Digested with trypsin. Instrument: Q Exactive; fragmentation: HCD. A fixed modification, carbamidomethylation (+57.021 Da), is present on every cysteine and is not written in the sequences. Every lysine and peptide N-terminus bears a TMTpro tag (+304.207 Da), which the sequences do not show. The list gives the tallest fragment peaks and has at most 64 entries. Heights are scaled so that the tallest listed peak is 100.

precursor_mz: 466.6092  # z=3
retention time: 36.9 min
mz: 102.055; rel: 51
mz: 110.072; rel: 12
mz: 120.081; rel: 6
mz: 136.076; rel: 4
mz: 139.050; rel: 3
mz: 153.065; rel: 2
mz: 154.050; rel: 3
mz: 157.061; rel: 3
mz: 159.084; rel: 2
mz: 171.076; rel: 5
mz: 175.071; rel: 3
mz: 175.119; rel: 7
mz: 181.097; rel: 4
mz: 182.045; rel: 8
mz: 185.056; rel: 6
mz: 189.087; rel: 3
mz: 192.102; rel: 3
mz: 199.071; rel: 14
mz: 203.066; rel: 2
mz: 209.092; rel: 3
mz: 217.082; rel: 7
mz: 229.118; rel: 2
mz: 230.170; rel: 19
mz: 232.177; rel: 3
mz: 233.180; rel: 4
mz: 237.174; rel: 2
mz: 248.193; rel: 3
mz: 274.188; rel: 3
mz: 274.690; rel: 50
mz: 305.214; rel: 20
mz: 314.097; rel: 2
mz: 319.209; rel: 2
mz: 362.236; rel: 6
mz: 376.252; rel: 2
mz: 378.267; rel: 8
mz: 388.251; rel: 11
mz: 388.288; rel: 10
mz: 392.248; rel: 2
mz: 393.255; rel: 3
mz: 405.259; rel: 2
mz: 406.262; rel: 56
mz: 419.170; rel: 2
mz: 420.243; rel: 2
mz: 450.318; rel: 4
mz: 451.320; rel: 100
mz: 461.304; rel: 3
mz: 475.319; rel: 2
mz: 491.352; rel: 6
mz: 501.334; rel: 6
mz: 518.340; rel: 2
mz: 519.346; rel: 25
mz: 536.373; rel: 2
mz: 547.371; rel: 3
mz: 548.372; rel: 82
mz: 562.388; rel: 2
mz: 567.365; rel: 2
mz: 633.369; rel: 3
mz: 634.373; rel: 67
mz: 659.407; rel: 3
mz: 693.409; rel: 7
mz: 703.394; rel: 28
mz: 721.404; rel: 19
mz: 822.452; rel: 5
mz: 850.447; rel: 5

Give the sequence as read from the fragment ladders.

The 3+ precursor at m/z 466.6092 corresponds to a neutral mass of 1396.806 Da.

Reading the b ions from the N-terminus, with a proton (1.007) as the start:
b1 406.262: +405.255 = T with the terminal +304.21
b2 519.346: +113.084 = L/I
b3 634.373: +115.027 = D
b4 721.404: +87.031 = S
b5 850.447: +129.043 = E
Remainder from the last b ion to MH+ minus water: 529.36 = a gap that may be K(+304.21) + P (this step gives no order)

So far the sequence reads TLDSE[529.36], with masses in place of the unread parts. Read L as L or I.

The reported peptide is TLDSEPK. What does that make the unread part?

529.36 = PK(tmtpro) (calculated 529.355)
Whole peptide: calculated 1396.806 Da, measured 1396.806.

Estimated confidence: 0.98
Peak assignments: [(451.32, "y1"), (548.37, "y2"), (274.69, "y2++"), (406.26, "b1"), (519.35, "b2"), (634.37, "b3"), (721.40, "b4"), (850.45, "b5"), (659.41, "y3-H2O"), (501.33, "b2-H2O"), (703.39, "b4-H2O"), (378.27, "a1"), (491.35, "a2"), (693.41, "a4"), (822.45, "a5"), (175.07, "internal-DS-CO"), (185.06, "internal-DS-H2O"), (189.09, "internal-SE-CO"), (199.07, "internal-SE-H2O"), (203.07, "internal-DS"), (217.08, "internal-SE"), (229.12, "internal-LD"), (102.06, "imm. E"), (305.21, "tag ion")]